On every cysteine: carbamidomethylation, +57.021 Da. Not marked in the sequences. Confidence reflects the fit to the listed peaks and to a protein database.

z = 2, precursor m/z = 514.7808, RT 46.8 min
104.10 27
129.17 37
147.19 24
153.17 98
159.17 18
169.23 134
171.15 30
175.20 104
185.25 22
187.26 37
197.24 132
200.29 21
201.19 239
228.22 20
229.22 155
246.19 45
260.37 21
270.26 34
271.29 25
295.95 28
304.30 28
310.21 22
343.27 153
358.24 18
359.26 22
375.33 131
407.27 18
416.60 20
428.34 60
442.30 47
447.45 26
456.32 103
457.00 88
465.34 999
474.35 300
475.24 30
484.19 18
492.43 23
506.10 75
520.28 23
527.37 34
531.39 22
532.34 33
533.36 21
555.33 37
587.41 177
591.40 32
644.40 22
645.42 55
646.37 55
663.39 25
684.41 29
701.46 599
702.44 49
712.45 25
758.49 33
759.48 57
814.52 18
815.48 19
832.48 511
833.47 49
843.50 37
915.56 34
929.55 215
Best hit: VPMNIVAQ(deam)R [0.98]
Formula: C44H77N13O13S | Calculated monoisotopic mass: 1027.5485 Da | Intensity explained: 66% | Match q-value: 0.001 | Stretches of unproven order: none
Fragment assignments: {"465.34": "y8++", "701.46": "y6", "832.48": "y7", "474.35": "y4", "929.55": "y8", "587.41": "y5", "169.23": "a2", "197.24": "b2", "375.33": "y3", "175.20": "y1", "833.47": "y7 isotope", "702.44": "y6 isotope", "442.30": "b4", "555.33": "b5", "527.37": "a5", "475.24": "y4 isotope", "684.41": "y6-NH3", "304.30": "y2", "104.10": "imm M", "310.21": "b3-H2O", "815.48": "y7-NH3", "358.24": "y3-NH3", "814.52": "y7-H2O"}

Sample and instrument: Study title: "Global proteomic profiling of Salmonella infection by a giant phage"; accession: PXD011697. Sample conditions: organism: Salmonella enterica serovar Typhimurium; material: cells; medium: M9CA medium with glucose. Peptides were generated by digestion with trypsin. Measured on Orbitrap Fusion Lumos. MS2 resolution: low (0.5 m/z tolerance).